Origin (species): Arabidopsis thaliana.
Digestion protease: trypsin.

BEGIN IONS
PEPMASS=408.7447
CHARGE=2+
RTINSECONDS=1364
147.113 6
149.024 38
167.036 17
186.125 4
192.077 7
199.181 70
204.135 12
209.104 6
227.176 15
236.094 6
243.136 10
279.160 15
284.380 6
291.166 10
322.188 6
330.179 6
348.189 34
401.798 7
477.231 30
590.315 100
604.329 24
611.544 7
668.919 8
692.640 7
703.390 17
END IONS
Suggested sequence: LIIEGSGK (prob. 99%)
Mods: none
Elemental formula: C36H65N9O12
Matched intensity: 63%
Bond coverage: 6 of 7
Measured neutral mass: 815.475 Da
Peak annotations:
y6	590.315
a2	199.181
y4	348.189
y5	477.231
b2	227.176
y2	204.135
y3	291.166
internal IE	243.136
y1	147.113
y4-H2O	330.179
y2-H2O	186.125